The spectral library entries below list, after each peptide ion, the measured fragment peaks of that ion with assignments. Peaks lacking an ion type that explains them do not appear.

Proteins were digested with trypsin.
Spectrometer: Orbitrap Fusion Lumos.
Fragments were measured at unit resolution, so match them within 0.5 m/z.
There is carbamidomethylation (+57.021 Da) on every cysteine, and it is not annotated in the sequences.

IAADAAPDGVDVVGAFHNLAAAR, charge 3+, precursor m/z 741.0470
185.14 <7> (b(2)); 256.11 <2> (b(3)); 371.19 <5> (b(4)); 442.27 <6> (b(5)); 484.24 <7> (y(5)-NH3); 513.35 <3> (b(6)); 514.35 <4> (y(10)++); 563.92 <3> (y(11)++); 570.50 <9> (y(17)+++); 613.45 <4> (y(12)++);
615.32 <5> (y(6)); 670.96 <5> (y(13)++); 726.58 <3> (b(16)-H2O++); 748.78 <12> (y(15)++); 752.51 <11> (y(7)); 846.23 <9> (y(17)-H2O++); 855.19 <100> (y(17)++); 890.68 <18> (y(18)++); 899.54 <13> (y(8)); 925.97 <8> (y(19)++);
970.63 <8> (y(9)); 983.61 <8> (y(20)++); 1009.61 <3> (y(10)-H2O); 1019.26 <11> (y(21)++); 1027.61 <46> (y(10)); 1054.80 <4> (y(22)++); 1126.66 <34> (y(11)); 1225.75 <11> (y(12)); 1340.76 <21> (y(13)); 1439.87 <3> (y(14));
1496.83 <5> (y(15)); 1708.92 <9> (y(17))
Conf.: confident, 99%

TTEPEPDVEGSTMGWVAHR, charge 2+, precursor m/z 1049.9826
312.24 <12> (y(2)); 383.25 <12> (y(3)); 482.40 <10> (y(4)); 725.52 <16> (y(6)); 771.67 <58> (y(14)++); 856.49 <13> (y(7)); 884.62 <36> (y(16)++); 957.50 <17> (y(8)); 1041.32 <24> (precursor-H2O++); 1044.69 <22> (y(9));
1101.57 <50> (y(10)); 1230.65 <52> (y(11)); 1329.69 <32> (y(12)); 1541.74 <100> (y(14)); 1767.91 <30> (y(16))
Conf.: confident, 99%